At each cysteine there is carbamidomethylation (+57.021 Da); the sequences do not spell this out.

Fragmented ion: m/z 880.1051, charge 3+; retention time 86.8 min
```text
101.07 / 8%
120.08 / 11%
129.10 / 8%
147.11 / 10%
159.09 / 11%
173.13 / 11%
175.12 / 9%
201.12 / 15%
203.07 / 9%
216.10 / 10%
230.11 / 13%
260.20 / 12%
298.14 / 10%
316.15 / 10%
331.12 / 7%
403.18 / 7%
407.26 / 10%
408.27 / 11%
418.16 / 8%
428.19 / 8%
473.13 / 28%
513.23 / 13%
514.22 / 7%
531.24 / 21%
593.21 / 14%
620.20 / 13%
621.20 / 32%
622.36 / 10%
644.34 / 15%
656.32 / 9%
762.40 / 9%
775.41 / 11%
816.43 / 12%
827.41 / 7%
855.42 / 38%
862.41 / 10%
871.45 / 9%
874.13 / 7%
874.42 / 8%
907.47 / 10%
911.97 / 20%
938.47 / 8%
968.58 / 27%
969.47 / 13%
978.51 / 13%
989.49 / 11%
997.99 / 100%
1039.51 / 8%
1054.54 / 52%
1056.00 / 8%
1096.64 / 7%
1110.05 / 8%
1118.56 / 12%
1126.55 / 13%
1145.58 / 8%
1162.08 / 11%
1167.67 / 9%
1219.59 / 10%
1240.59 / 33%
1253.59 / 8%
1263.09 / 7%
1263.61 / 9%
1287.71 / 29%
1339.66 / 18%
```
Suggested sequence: LSDSQLGDLGEALVNSTYSQKQER
Confidence: 99%
Close rivals: nothing close
Elemental formula: C110H180N32O43
Calculated mass: 2637.2882 Da
Matched intensity: 58%
Observed mass: 2637.293 Da
Residues whose order the peaks leave open: G10-E11, A12-L13, S19-E23
Fragment ions: 101.07 imm. Q | 173.13 a2 | 175.12 y1 | 201.12 b2 | 203.07 int(SD) | 216.10 int(SQ) | 298.14 b3-H2O | 316.15 b3 | 331.12 int(DSQ) | 403.18 b4 | 418.16 int(SDSQ) | 513.23 b5-H2O | 514.22 b5-NH3 | 531.24 b5 | 762.40 y13²⁺ | 775.41 y6 | 855.42 y15²⁺ | 874.42 parent-NH3³⁺ | 911.97 y16²⁺ | 938.47 y7 | 969.47 y17²⁺ | 989.49 y18-NH3²⁺ | 997.99 y18²⁺ | 1039.51 y8 | 1054.54 y19²⁺ | 1110.05 y20-NH3²⁺ | 1118.56 y20²⁺ | 1126.55 y9 | 1162.08 y21²⁺ | 1219.59 y22²⁺ | 1240.59 y10 | 1263.09 y23²⁺ | 1339.66 y11

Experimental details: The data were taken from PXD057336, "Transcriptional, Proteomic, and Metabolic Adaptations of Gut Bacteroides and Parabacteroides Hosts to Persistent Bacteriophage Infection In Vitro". Digestion protease: trypsin. Run on Orbitrap Exploris 480, fragmented with HCD.